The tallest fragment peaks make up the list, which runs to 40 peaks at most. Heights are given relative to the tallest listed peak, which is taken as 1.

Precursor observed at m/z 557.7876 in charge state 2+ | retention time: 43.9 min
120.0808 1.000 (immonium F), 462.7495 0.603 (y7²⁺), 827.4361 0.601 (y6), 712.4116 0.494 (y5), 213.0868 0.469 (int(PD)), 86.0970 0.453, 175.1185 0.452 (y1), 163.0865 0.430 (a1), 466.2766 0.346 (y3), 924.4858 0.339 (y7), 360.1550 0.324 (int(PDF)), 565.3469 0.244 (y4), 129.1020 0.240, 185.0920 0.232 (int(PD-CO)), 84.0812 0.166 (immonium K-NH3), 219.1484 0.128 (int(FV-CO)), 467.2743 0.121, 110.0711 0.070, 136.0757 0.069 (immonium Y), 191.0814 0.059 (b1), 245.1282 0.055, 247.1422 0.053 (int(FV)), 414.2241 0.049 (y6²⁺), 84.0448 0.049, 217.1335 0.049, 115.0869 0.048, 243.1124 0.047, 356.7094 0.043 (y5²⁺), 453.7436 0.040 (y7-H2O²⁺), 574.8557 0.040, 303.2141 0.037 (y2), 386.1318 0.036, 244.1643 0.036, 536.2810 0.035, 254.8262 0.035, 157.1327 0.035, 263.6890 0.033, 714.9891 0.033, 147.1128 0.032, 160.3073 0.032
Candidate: (carb)-FPDFVYKR (0.99)
Mods: carbamylation on the N-terminus; Share of listed intensity explained: 81%; Cleavages seen: 7 of 7; Neutral mass: 1113.561 Da

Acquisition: Sample organism: Homo sapiens. Recorded for this sample: material: lung tissue; clinical group: lung squamous cell carcinoma tumor; method: label-free LC-MS/MS, Q Exactive, basic reversed-phase fractionation; fraction: bRPLC fraction 03. Tandem mass spectra were obtained by HCD.